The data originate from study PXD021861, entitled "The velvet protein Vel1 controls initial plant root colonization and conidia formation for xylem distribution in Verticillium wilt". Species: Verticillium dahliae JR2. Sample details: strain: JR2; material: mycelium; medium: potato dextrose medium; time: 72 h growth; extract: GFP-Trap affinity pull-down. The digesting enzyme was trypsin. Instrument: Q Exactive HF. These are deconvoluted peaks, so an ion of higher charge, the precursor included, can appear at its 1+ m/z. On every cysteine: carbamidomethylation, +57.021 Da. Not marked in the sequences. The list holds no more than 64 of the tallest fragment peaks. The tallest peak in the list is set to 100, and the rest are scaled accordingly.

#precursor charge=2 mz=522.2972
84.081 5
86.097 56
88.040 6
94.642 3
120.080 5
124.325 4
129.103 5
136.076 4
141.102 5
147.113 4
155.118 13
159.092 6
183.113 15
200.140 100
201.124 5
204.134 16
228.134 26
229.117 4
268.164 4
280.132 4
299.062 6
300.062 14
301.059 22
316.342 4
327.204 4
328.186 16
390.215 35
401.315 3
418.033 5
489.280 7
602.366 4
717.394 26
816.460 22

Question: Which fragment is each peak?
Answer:
* 147.11 = y(1)+ +K
* 204.13 = y(2)+ +G
* 390.22 = y(3)+ +W
* 489.28 = y(4)+ +V
* 602.37 = y(5)+ +I
* 717.39 = y(6)+ +D
* 816.46 = y(7)+ +V
* 228.13 = b(2)+ +NL
* 327.20 = b(3)+ +V
* 129.10 = y(1)-H2O+
* 200.14 = a(2)+
* 201.12 = int(DI-CO)
* 229.12 = int(DI)
* 328.19 = int(LVD)
* 84.08 = K-NH3 immonium
* 86.10 = L/I immonium
* 88.04 = D immonium
* 159.09 = W immonium

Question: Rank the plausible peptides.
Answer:
1. NLVDIVWGK (confidence 99%)

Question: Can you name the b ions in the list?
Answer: b2 and b3.